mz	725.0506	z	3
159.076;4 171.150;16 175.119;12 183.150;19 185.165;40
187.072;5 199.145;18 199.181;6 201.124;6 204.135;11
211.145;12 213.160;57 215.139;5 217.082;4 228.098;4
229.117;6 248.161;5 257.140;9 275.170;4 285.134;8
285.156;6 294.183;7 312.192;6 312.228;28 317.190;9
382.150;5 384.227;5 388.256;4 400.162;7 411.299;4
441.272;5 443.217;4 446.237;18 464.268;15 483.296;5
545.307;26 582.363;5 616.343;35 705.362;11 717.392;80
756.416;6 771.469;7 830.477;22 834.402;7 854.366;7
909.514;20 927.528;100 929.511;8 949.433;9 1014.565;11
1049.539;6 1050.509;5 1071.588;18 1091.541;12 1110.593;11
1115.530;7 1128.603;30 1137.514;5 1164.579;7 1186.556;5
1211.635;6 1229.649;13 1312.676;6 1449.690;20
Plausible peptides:
* VLVVEDTSTTGGSPLTAVEAAR (very high)
Modified residues: none | Chemical formula: C92H157N25O35 | Calculated monoisotopic mass: 2172.1274 Da | Precursor mass error: +1.2 ppm | Organism: Streptomyces rimosus | Residues the ladder does not order: V1-L2, E5-T7, S8-T9, E19-A21
Ion assignments: y9+ = 927.528 | y7+ = 717.392 | b2+ = 213.160 | a2+ = 185.165 | y6+ = 616.343 | y12+ = 1128.603 | b3+ = 312.228 | y5+ = 545.307 | y8+ = 830.477 | y9-H2O+ = 909.514 | PL-CO internal = 183.150 | VV internal = 199.145 | y4+ = 446.237 | y11+ = 1071.588 | VV-CO internal = 171.150 | y9++ = 464.268 | y13+ = 1229.649 | y1+ = 175.119 | PL internal = 211.145 | y12-H2O+ = 1110.593 | y10+ = 1014.565 | PLT-H2O internal = 294.183 | y13-H2O+ = 1211.635 | PLT internal = 312.192 | VE-CO internal = 201.124 | b7+ = 756.416 | VE internal = 229.117 | LT internal = 215.139 | LVVE internal = 441.272 | b4+ = 411.299 | VVED internal = 443.217 | TG internal = 159.076 | DT internal = 217.082

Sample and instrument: Organism of origin: Streptomyces rimosus subsp. rimosus. The sample was digested using trypsin. MS/MS acquired on Q Exactive HF. Charge deconvolution was applied to those fragments whose charge was readable.